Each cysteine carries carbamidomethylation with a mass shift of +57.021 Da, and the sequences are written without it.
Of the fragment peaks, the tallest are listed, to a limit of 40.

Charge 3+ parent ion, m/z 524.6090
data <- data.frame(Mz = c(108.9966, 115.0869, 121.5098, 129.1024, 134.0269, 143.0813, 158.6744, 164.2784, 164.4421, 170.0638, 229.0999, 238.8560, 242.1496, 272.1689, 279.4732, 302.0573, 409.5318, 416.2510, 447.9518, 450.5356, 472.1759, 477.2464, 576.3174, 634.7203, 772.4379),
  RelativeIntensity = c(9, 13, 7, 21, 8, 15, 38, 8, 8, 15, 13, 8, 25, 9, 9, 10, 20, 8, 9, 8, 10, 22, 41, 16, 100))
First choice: KSEESAAPSRERPK
Chance of being right: 60%
What each peak is: {"772.4379": "y6", "129.1024": "y1-H2O", "229.0999": "b4-NH3++"}

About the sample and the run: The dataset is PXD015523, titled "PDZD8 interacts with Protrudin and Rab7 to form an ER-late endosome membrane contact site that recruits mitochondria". This one is from Homo sapiens. The sample: strain: HCT116; material: cells; treatment: DSP crosslinking; extract: immunoprecipitation, on-bead tryptic digest. Protease for the digest: trypsin. Spectra from Q Exactive Plus. Fragment peaks have been charge-reduced to 1+ wherever their charge could be determined.